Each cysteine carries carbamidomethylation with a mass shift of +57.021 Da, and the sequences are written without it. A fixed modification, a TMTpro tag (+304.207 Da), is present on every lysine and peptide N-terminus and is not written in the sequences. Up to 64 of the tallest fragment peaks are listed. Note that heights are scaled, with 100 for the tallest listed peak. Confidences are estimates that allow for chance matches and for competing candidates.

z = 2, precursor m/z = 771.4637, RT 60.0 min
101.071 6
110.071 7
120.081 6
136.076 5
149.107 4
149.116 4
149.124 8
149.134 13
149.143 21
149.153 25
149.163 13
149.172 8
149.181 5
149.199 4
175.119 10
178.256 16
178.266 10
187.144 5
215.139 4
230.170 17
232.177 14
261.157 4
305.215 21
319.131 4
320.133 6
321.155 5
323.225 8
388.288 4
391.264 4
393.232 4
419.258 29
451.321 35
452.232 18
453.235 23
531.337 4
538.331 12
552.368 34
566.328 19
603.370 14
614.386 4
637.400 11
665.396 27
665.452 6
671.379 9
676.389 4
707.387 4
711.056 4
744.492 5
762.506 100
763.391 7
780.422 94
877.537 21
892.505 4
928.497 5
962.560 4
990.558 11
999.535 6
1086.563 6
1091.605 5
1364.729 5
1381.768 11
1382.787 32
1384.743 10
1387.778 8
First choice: NFVDPITK (confident)
PTMs: only the fixed ones; Theoretical neutral mass: 1540.9110 Da; Error: +1.2 ppm; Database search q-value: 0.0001; Protein match: Desmoplakin (Dsp, E9Q557)
Peak assignments: 762.506 is y4, 780.422 is b4, 451.321 is y1, 552.368 is y2, 419.258 is b1, 665.396 is b3, 877.537 is y5, 305.215 is intact tag, 566.328 is b2, 538.331 is a2, 990.558 is b6, 637.400 is a3, 763.391 is b4-NH3, 665.452 is y3, 120.081 is imm(F), 187.144 is int IT-CO, 1091.605 is b7, 744.492 is y4-H2O, 962.560 is a6, 391.264 is a1, 215.139 is int IT

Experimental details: Sample source (organism): Mus musculus. Sample details: material: heart. The protease here was trypsin. Spectra were acquired by HCD fragmentation; the instrument was Orbitrap Fusion Lumos.